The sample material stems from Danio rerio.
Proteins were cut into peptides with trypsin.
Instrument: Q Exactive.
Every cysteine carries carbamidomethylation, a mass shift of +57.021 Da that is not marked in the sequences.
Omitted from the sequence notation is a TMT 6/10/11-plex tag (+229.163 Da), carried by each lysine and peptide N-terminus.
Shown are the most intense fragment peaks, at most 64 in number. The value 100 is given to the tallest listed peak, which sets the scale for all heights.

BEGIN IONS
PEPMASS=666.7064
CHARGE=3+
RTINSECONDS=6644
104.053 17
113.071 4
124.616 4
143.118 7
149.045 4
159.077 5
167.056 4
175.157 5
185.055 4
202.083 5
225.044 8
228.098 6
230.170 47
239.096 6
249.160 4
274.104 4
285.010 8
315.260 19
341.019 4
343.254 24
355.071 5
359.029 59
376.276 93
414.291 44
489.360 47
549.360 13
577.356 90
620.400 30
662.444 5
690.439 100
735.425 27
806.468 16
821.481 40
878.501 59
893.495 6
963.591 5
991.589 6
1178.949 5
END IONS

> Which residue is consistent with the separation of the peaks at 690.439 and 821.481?
Subtraction gives 131.042, which matches the residue mass of methionine (M) (131.040).

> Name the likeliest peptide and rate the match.
IAYLMGLNSADMLK (confident, 99%)

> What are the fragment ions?
376.276 (y1), 489.360 (y2), 620.400 (y3), 735.425 (y4), 806.468 (y5), 893.495 (y6), 343.254 (b1), 414.291 (b2), 577.356 (b3), 690.439 (b4), 821.481 (b5), 878.501 (b6), 991.589 (b7), 315.260 (a1), 549.360 (a3), 662.444 (a4), 963.591 (a7), 159.077 (SA internal), 202.083 (NS internal), 274.104 (SAD internal), 104.053 (imm(M)), 230.170 (cleaved tag)

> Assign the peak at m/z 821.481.
It is b5 at m/z 821.481: the first 5 residues (IAYLM), charge 1+.

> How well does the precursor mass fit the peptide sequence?
The deviation from the calculated m/z of 666.7105 is -6.1 ppm.

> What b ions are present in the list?
b1, b2, b3, b4, b5, b6 and b7.